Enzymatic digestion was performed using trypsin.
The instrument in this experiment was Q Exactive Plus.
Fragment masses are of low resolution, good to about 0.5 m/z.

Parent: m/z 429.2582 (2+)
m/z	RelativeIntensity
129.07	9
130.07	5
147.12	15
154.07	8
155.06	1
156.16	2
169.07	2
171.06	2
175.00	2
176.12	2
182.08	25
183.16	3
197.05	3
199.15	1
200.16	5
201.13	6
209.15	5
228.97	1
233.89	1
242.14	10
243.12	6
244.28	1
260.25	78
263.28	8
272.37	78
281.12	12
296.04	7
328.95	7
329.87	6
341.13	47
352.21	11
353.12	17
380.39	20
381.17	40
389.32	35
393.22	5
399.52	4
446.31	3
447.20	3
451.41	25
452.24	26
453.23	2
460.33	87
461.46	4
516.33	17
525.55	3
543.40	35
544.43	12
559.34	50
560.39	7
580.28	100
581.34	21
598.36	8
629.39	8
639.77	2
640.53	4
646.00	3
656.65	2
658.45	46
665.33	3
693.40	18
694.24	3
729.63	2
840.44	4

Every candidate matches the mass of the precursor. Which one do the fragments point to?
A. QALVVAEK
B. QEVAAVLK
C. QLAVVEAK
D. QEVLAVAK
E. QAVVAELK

Choice E (QAVVAELK). Totals of matched b and y ions: 6 for A, 4 for B, 5 for C, 3 for D and 10 for E.

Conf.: 0.99
Annotation:
y1-H2O	129.07
y1	147.12
b2-H2O	182.08
b2	200.16
y2-H2O	242.14
y2	260.25
b3-H2O	281.12
b4-H2O	380.39
y3	389.32
b5-H2O	451.41
b5-NH3	452.24
b5-NH3 iso1	453.23
y4	460.33
y4 iso1	461.46
y5	559.34
y5 iso1	560.39
b6-H2O	580.28
b6	598.36
y6-H2O	640.53
y6	658.45
b7-H2O	693.40
b7-H2O iso1	694.24